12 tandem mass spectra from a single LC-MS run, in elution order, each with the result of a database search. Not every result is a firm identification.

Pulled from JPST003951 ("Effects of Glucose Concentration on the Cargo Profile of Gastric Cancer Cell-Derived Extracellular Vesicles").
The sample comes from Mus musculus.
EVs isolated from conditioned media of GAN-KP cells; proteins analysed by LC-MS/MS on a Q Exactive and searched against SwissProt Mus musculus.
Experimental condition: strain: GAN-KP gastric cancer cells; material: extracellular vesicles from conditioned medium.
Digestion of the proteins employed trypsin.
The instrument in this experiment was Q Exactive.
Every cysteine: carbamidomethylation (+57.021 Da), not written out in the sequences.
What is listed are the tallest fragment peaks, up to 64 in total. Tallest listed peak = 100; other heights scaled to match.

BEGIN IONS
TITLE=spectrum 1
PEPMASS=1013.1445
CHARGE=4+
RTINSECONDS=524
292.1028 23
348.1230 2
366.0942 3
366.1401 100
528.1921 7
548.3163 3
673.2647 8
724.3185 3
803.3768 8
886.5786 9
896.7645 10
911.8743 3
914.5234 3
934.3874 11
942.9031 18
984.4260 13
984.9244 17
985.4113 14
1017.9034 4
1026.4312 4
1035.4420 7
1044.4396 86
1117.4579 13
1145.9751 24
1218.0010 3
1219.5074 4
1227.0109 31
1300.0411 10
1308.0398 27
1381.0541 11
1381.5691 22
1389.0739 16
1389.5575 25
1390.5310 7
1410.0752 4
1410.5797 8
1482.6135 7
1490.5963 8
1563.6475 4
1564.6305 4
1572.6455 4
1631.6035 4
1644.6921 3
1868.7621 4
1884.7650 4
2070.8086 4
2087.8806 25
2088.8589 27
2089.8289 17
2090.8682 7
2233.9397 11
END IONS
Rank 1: no peptide assigned
Measured neutral mass: 4048.549 Da

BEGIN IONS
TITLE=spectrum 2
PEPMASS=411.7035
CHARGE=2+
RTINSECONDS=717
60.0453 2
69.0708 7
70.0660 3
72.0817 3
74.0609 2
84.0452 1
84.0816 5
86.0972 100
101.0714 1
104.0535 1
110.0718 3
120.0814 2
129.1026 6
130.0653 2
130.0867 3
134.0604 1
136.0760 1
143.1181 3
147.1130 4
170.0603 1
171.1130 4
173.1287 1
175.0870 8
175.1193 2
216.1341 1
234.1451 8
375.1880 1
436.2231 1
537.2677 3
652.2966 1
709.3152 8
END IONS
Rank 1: LGDM(+15.99)KDK (confidence 60%)
Measured neutral mass: 821.392 Da
Peak annotations:
84.0816 → Imm-K-NH3
86.0972 → Imm-L/I
104.0535 → Imm-M
129.1026 → y1-H2O
130.0867 → y1-NH3
143.1181 → a2
147.1130 → y1
171.1130 → b2
537.2677 → y4
652.2966 → y5
709.3152 → y6

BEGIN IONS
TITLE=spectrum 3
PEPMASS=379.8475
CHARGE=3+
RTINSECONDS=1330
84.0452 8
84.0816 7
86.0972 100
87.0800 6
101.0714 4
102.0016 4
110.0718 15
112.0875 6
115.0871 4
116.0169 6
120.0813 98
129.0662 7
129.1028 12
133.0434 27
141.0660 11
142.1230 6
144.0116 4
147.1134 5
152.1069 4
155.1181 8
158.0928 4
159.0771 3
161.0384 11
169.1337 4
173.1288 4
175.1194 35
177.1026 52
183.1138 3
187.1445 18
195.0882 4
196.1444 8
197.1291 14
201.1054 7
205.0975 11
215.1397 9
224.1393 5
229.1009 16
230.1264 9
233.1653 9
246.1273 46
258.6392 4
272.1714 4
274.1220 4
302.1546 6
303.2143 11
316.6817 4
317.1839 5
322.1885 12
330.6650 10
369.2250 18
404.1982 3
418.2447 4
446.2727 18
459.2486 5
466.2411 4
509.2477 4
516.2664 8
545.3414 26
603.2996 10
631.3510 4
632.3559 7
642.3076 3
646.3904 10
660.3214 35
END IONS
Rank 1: no reliable match
Measured neutral mass: 1136.521 Da

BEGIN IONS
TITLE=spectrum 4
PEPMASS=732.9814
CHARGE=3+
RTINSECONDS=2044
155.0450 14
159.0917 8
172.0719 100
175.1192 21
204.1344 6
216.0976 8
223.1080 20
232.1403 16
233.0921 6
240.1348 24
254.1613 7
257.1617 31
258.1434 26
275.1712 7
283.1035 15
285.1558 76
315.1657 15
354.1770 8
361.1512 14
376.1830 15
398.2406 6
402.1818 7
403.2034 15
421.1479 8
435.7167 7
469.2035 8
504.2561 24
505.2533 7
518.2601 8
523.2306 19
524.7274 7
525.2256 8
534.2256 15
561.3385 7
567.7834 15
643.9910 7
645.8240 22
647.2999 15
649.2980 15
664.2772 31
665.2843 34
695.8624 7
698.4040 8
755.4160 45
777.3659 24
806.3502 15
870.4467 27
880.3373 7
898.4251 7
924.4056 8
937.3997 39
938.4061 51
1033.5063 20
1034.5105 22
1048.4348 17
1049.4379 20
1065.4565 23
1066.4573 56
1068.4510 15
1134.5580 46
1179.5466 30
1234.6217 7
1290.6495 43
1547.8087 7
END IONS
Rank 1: no confident match
Measured neutral mass: 2195.922 Da

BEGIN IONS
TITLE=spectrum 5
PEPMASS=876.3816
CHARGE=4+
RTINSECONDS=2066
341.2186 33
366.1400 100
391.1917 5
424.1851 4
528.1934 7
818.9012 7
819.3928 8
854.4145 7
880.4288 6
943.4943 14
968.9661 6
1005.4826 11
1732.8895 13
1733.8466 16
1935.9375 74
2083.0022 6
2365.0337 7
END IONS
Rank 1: unknown
Measured neutral mass: 3501.497 Da

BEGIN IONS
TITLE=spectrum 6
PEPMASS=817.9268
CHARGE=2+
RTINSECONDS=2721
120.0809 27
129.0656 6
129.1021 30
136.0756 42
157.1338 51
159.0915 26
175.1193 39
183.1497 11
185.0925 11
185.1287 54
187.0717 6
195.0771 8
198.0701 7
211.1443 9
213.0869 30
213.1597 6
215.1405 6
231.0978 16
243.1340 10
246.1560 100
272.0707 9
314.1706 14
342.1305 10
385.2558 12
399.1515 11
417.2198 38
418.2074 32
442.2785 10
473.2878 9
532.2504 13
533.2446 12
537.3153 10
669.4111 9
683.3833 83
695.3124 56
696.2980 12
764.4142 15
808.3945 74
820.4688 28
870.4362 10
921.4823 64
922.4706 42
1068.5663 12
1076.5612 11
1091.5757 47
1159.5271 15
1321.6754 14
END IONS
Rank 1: no reliable match
Measured neutral mass: 1633.839 Da

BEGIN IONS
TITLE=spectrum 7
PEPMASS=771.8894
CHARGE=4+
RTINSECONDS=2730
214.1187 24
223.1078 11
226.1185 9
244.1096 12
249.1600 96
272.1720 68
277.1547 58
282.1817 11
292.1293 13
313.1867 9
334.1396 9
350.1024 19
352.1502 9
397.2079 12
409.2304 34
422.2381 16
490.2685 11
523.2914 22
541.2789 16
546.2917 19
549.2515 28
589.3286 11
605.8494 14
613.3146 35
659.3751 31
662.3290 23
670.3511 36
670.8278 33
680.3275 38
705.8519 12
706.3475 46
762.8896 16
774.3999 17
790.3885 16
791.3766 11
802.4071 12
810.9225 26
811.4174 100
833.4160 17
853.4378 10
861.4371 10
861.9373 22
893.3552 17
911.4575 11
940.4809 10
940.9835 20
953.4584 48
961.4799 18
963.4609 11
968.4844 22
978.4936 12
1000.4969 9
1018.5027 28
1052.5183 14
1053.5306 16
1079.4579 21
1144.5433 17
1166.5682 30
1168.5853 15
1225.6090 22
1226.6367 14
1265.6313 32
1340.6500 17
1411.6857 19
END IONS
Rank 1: unknown
Measured neutral mass: 3083.528 Da

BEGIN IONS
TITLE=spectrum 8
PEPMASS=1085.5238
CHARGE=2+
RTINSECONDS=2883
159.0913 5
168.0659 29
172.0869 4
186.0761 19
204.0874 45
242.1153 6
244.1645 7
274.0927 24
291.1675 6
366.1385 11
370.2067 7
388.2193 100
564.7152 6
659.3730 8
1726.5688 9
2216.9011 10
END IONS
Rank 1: DRNGIGPM(+15.99)GHSEFSAPIGSPK (confidence 60%)
Measured neutral mass: 2169.033 Da
Peak annotations:
242.1153 → int. GSP
244.1645 → y2
370.2067 → y4-H2O
388.2193 → y4

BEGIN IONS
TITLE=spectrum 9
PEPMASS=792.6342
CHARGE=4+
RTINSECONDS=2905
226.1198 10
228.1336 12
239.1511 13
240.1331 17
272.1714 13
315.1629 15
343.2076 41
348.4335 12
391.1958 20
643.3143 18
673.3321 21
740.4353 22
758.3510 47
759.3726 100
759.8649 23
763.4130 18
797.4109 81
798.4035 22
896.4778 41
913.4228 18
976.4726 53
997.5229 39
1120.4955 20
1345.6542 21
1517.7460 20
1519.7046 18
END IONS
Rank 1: no peptide assigned
Measured neutral mass: 3166.508 Da

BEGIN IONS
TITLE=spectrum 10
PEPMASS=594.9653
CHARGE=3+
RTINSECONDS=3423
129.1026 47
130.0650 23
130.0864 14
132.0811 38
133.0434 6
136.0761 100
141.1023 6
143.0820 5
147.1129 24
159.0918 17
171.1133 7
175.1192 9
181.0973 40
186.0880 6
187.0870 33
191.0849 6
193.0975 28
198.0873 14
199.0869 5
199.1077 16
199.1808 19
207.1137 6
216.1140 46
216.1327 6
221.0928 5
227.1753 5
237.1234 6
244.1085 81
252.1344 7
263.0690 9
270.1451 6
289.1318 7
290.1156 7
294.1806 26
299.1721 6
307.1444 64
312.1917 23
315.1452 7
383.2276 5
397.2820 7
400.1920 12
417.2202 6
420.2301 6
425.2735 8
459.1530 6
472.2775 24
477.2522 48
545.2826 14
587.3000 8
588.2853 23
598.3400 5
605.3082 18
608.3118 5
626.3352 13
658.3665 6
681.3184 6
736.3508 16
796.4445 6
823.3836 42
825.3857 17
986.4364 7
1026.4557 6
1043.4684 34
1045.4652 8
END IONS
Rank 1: GWAPTLIGYSMQGLCK at M+1 (confidence 90%)
Matched intensity: 75%
Measured neutral mass: 1781.874 Da (M+1 peak)
Peak annotations:
129.1026 → y1-H2O
130.0864 → y1-NH3
133.0434 → Imm-C(cam)
136.0761 → Imm-Y
147.1129 → y1
159.0918 → Imm-W
171.1133 → int. IG
181.0973 → int. PT-H2O
186.0880 → int. QG
193.0975 → int. GY-CO
199.1077 → int. PT
199.1808 → int. LI-CO
216.1140 → a2
221.0928 → int. GY
227.1753 → int. LI
244.1085 → b2
252.1344 → int. APT-H2O
270.1451 → int. APT
289.1318 → y2-H2O
290.1156 → y2-NH3
294.1806 → int. PTL-H2O
299.1721 → int. QGL
307.1444 → y2
312.1917 → int. PTL
315.1452 → b3
383.2276 → int. APTL
420.2301 → y3
477.2522 → y4
588.2853 → y5-NH3
598.3400 → a6
605.3082 → y5
608.3118 → b6-H2O
626.3352 → b6
736.3508 → y6
796.4445 → b8
823.3836 → y7
986.4364 → y8
1026.4557 → y9-NH3
1043.4684 → y9

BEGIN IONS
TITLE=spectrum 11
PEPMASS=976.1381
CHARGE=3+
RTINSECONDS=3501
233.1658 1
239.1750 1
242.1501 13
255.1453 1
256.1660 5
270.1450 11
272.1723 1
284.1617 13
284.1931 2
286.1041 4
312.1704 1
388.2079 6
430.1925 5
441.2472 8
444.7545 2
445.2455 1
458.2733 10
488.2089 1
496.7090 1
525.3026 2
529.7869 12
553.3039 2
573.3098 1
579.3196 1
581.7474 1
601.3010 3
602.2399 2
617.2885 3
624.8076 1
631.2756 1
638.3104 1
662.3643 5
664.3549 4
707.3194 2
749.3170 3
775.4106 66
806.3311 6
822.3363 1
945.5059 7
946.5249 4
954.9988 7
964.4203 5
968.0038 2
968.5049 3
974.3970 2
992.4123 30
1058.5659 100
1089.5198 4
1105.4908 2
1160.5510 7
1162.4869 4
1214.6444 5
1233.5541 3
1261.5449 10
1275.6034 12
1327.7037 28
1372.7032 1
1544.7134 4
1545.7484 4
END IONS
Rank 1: not identified
Measured neutral mass: 2925.392 Da

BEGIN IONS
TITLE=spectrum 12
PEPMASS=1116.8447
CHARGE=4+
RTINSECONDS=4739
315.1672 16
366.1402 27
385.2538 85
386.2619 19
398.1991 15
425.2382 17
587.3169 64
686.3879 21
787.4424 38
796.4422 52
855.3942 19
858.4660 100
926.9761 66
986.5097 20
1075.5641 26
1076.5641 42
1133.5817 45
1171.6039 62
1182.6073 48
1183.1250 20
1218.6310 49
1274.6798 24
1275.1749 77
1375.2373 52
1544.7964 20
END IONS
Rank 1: no peptide assigned
Measured neutral mass: 4463.350 Da